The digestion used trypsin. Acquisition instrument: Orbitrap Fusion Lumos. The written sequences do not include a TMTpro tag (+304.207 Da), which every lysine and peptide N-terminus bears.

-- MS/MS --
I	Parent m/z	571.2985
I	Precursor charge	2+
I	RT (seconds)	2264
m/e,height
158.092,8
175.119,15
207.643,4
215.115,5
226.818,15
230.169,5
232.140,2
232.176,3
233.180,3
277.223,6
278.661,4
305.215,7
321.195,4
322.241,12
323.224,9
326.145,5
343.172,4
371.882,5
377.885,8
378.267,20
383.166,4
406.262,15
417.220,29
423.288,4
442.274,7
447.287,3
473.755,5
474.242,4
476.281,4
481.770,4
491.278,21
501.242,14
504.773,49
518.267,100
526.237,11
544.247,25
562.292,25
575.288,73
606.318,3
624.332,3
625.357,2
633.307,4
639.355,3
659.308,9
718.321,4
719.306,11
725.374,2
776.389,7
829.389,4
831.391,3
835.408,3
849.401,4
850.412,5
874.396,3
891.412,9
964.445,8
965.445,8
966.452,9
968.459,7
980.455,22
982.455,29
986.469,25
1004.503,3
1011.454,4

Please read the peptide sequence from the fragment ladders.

Precursor m/z 571.2985 at 2+ works out to 1140.582 Da neutral mass.

Take water plus a proton (19.018) as the start and read the y series from the C-terminus:
y1 175.119: +156.101 = R
y2 232.140: +57.021 = G
y4 417.220: +185.080 = a gap that may be A + N, or G + Q (this step gives no order)
y5 518.267: +101.047 = T
MH+ exceeds the last y ion by 623.32, corresponding to a stretch of undetermined residues

We read the b series from the N-terminus, starting from a proton (1.007):
b1 406.262: +405.255 = T with the terminal +304.21
b 624.332: +218.070 = a gap that may be A + M(+15.99), or M + S (this step gives no order)
b 725.374: +101.042 = T

That gives T<gap 218.070>T<gap 185.080>GR; these steps do not settle the rest.

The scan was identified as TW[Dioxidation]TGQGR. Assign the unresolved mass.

- W[Dioxidation]: calculated 218.069, observed 218.070
- GQ: calculated 185.080, observed 185.080
Calculated mass 1140.585 Da; observed 1140.582 Da.

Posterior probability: 90%
Matched peaks: 158.092 (y(1)-NH3+) | 175.119 (y(1)+) | 215.115 (y(2)-NH3+) | 232.140 (y(2)+) | 305.215 (tag ion) | 343.172 (y(3)-NH3+) | 378.267 (a(1)+) | 406.262 (b(1)+) | 417.220 (y(4)+) | 501.242 (y(5)-NH3+) | 518.267 (y(5)+) | 562.292 (prec-H2O++) | 606.318 (b(2)-H2O+) | 624.332 (b(2)+) | 718.321 (y(6)-H2O+) | 719.306 (y(6)-NH3+) | 725.374 (b(3)+)